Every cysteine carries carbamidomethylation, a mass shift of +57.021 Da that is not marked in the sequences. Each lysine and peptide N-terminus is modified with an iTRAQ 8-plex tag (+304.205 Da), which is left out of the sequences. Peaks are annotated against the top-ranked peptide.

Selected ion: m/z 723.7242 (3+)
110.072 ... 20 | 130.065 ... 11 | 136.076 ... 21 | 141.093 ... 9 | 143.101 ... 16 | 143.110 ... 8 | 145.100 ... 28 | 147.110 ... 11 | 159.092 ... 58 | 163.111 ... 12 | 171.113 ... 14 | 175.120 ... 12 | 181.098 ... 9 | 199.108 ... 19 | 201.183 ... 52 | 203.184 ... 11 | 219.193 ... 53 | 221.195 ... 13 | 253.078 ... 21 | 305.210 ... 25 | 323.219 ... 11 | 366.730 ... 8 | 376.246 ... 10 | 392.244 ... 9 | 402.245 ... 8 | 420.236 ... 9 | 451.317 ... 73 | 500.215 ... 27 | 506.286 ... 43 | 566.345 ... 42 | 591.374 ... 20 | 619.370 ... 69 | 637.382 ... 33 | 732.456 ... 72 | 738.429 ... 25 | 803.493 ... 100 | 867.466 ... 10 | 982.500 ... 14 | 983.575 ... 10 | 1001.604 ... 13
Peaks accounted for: imm(W) at 159.092 | int. PT-CO at 171.113 | int. PT-H2O at 181.098 | int. PT at 199.108 | whole tag at 305.210 | b1 at 392.244 | y1 at 451.317 | int. PTWD at 500.215 | b2 at 506.286 | y2 at 566.345 | a3 at 591.374 | b3 at 619.370 | y3 at 637.382 | b4 at 732.456 | y4 at 738.429 | b5 at 803.493 | y5 at 867.466 | y6 at 982.500 | b7-H2O at 983.575
Top candidate: SNILAPTWDETADK
Probability: 0.99
Modifications: only the fixed ones
Molecular formula: C82[13C]14H153N23[15N]2O31
Monoisotopic mass: 2168.1575 Da
Intensity explained: 65%
Bonds covered: 11 of 13
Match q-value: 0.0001
Taxon: Penaeus vannamei
Neutral mass: 2168.151 Da
Peptide ends: one end was not made by the enzyme

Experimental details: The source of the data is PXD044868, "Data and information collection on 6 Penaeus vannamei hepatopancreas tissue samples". Taxonomy: Penaeus vannamei. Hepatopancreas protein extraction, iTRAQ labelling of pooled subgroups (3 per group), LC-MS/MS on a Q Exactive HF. Protease for the digest: trypsin. The peptides were measured on Q Exactive HF.